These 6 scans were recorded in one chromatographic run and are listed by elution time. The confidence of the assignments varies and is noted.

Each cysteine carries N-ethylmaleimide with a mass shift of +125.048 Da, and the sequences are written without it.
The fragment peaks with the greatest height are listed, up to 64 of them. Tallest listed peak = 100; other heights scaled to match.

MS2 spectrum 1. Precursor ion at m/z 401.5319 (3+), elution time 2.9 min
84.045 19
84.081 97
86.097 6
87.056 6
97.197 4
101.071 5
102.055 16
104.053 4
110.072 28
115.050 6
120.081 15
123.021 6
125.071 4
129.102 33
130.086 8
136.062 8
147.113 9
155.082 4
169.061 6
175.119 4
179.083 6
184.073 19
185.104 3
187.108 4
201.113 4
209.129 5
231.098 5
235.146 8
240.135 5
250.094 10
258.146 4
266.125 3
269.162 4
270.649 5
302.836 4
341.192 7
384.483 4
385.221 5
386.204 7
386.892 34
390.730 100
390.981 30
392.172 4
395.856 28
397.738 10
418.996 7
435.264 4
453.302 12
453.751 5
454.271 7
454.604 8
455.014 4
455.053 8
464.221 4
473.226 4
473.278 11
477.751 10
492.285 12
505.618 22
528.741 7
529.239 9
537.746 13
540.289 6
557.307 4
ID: KEEFEHQQK [low]
Assigned peaks: [(147.113, "y1+"), (540.289, "y4+"), (270.649, "y4++"), (473.226, "y7++"), (537.746, "y8++"), (258.146, "b2+"), (528.741, "b8++"), (129.102, "y1-H2O+"), (130.086, "y1-NH3+"), (385.221, "y3-H2O+"), (386.204, "y3-NH3+"), (464.221, "y7-H2O++"), (240.135, "b2-H2O+"), (392.172, "b6-NH3++"), (395.856, "prec-NH3+++"), (84.045, "E-H2O immonium"), (84.081, "K-NH3 immonium"), (101.071, "Q immonium"), (102.055, "E immonium"), (110.072, "H immonium"), (120.081, "F immonium"), (529.239, "b8++ M+1")]

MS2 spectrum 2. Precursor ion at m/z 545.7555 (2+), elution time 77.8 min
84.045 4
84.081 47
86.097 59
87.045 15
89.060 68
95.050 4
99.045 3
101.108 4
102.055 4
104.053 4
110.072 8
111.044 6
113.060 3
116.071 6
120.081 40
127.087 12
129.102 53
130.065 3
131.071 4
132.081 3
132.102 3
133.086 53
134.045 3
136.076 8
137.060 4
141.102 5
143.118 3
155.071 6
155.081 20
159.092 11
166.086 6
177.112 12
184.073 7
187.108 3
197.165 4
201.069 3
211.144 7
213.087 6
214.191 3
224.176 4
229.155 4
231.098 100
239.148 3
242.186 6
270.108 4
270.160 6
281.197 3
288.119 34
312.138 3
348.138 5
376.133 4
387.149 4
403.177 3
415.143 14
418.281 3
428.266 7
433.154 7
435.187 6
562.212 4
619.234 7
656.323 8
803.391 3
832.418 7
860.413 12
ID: KIWCFGPD [high]
Cleavages seen: 6 of 7
Assigned peaks: [(134.045, "y1+"), (231.098, "y2+"), (288.119, "y3+"), (435.187, "y4+"), (242.186, "b2+"), (428.266, "b3+"), (656.323, "b4+"), (803.391, "b5+"), (860.413, "b6+"), (213.087, "y2-H2O+"), (270.108, "y3-H2O+"), (224.176, "b2-H2O+"), (101.108, "a1+"), (214.191, "a2+"), (832.418, "a6+"), (433.154, "internal-CFG"), (562.212, "internal-WCF"), (619.234, "internal-WCFG"), (84.081, "K-NH3 immonium"), (86.097, "L/I immonium"), (120.081, "F immonium"), (159.092, "W immonium")]

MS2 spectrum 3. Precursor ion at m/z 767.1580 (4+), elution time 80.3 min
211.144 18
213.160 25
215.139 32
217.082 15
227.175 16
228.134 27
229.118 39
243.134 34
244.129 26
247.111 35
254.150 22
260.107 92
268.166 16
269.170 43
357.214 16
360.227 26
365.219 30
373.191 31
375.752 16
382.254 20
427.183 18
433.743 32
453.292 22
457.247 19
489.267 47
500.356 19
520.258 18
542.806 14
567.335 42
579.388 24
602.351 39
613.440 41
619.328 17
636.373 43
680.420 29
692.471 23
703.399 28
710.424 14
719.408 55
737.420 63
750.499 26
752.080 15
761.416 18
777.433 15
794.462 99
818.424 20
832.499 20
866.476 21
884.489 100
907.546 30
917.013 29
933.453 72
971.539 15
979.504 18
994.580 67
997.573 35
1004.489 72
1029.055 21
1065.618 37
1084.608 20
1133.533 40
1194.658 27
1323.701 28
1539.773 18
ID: TVPPAVTGITFLSGGQSEEEASINLNAINK[+8.0142] [fairly high]
Cleavages seen: 13 of 29
Assigned peaks: [(269.170, "y2+"), (382.254, "y3+"), (453.292, "y4+"), (567.335, "y5+"), (680.420, "y6+"), (794.462, "y7+"), (907.546, "y8+"), (994.580, "y9+"), (1065.618, "y10+"), (1194.658, "y11+"), (1323.701, "y12+"), (1539.773, "y14+"), (1084.608, "b11+"), (777.433, "y7-NH3+"), (268.166, "internal-PAV"), (365.219, "internal-VPPA")]

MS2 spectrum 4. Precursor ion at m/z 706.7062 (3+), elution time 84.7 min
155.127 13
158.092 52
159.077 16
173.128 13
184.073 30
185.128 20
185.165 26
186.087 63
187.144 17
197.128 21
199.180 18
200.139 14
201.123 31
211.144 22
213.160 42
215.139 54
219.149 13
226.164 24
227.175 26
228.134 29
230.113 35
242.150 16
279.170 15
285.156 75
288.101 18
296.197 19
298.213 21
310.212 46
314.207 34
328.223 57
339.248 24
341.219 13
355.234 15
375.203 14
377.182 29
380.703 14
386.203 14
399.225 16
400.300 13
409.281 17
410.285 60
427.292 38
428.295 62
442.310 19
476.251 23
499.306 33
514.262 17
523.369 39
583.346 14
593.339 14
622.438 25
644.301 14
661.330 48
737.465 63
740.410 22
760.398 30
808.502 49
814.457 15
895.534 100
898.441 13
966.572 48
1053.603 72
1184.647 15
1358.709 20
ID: NAVTQFVSSMSASADVLALAK[+8.0142] [high]
Cleavages seen: 18 of 20
Assigned peaks: [(155.127, "y1+"), (226.164, "y2+"), (339.248, "y3+"), (410.285, "y4+"), (523.369, "y5+"), (622.438, "y6+"), (737.465, "y7+"), (808.502, "y8+"), (895.534, "y9+"), (966.572, "y10+"), (1053.603, "y11+"), (1184.647, "y12+"), (1358.709, "y14+"), (186.087, "b2+"), (285.156, "b3+"), (386.203, "b4+"), (514.262, "b5+"), (661.330, "b6+"), (760.398, "b7+"), (644.301, "b6-NH3+"), (158.092, "a2+"), (159.077, "internal-SA"), (173.128, "internal-VT-CO"), (185.128, "internal-LA"), (185.165, "internal-VL-CO"), (201.123, "internal-VT"), (213.160, "internal-VL"), (230.113, "internal-TQ"), (298.213, "internal-LAL"), (375.203, "internal-QFV"), (377.182, "internal-TQF"), (399.225, "internal-ADVL"), (476.251, "internal-VTQF")]

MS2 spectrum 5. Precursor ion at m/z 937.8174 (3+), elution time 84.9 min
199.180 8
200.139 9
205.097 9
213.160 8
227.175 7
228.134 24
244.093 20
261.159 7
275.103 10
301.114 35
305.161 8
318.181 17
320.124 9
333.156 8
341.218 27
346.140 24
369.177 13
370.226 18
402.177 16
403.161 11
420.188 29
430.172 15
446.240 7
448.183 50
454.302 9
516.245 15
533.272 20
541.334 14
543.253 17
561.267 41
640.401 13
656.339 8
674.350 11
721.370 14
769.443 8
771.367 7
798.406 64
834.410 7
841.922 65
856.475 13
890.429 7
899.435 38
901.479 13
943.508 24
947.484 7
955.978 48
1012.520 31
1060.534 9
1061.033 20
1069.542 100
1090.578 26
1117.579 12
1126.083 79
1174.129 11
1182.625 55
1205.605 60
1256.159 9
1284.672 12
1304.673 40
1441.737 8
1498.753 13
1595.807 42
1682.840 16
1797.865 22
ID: DGAGFLINLIDSPGHVDFSSEVTAALR[+10.0083] [fairly high]
Cleavages seen: 20 of 26
Assigned peaks: [(541.334, "y5+"), (640.401, "y6+"), (769.443, "y7+"), (856.475, "y8+"), (943.508, "y9+"), (1090.578, "y10+"), (1205.605, "y11+"), (1304.673, "y12+"), (1441.737, "y13+"), (721.370, "y13++"), (1498.753, "y14+"), (1595.807, "y15+"), (798.406, "y15++"), (1682.840, "y16+"), (841.922, "y16++"), (1797.865, "y17+"), (899.435, "y17++"), (955.978, "y18++"), (1012.520, "y19++"), (1069.542, "y20++"), (1126.083, "y21++"), (1182.625, "y22++"), (1256.159, "y23++"), (1284.672, "y24++"), (244.093, "b3+"), (301.114, "b4+"), (448.183, "b5+"), (561.267, "b6+"), (674.350, "b7+"), (901.479, "b9+"), (890.429, "y17-H2O++"), (1060.534, "y20-H2O++"), (1061.033, "y20-NH3++"), (1117.579, "y21-NH3++"), (430.172, "b5-H2O+"), (543.253, "b6-H2O+"), (656.339, "b7-H2O+"), (771.367, "b8-NH3+"), (420.188, "a5+"), (533.272, "a6+"), (199.180, "internal-LI-CO"), (200.139, "internal-IN-CO"), (205.097, "internal-GF"), (227.175, "internal-LI"), (228.134, "internal-IN"), (261.159, "internal-FL"), (318.181, "internal-GFL"), (333.156, "internal-GAGF"), (341.218, "internal-LIN"), (454.302, "internal-LINL")]

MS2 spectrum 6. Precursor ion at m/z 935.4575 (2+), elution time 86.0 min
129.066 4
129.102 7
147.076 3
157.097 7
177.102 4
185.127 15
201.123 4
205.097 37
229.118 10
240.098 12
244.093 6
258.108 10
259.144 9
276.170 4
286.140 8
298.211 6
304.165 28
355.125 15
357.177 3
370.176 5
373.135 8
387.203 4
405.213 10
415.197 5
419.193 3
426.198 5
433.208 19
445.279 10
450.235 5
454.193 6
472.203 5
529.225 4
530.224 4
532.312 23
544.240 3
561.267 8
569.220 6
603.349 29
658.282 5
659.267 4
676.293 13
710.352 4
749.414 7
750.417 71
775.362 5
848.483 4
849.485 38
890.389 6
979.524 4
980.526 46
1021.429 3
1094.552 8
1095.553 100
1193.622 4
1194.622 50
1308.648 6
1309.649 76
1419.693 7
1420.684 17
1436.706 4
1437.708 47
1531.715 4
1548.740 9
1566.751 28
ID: FGVEQDVDMVFASFIR[+10.0083] [high]
Cleavages seen: 14 of 15
Assigned peaks: [(185.127, "y1+"), (298.211, "y2+"), (445.279, "y3+"), (532.312, "y4+"), (603.349, "y5+"), (750.417, "y6+"), (849.485, "y7+"), (980.526, "y8+"), (1095.553, "y9+"), (1194.622, "y10+"), (1309.649, "y11+"), (1437.708, "y12+"), (1566.751, "y13+"), (205.097, "b2+"), (304.165, "b3+"), (433.208, "b4+"), (561.267, "b5+"), (676.293, "b6+"), (775.362, "b7+"), (890.389, "b8+"), (1021.429, "b9+"), (1419.693, "y12-H2O+"), (1420.684, "y12-NH3+"), (710.352, "y12-H2O++"), (1548.740, "y13-H2O+"), (415.197, "b4-H2O+"), (544.240, "b5-NH3+"), (658.282, "b6-H2O+"), (659.267, "b6-NH3+"), (177.102, "a2+"), (276.170, "a3+"), (405.213, "a4+"), (129.102, "internal-GV-CO"), (157.097, "internal-GV"), (201.123, "internal-VE-CO"), (229.118, "internal-VE"), (240.098, "internal-EQ-H2O"), (244.093, "internal-QD"), (258.108, "internal-EQ"), (286.140, "internal-GVE"), (355.125, "internal-EQD-H2O"), (357.177, "internal-VEQ"), (373.135, "internal-EQD"), (472.203, "internal-VEQD")]

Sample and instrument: Peptides were produced with trypsin as the protease. Spectra were recorded on Q Exactive HF using HCD fragmentation.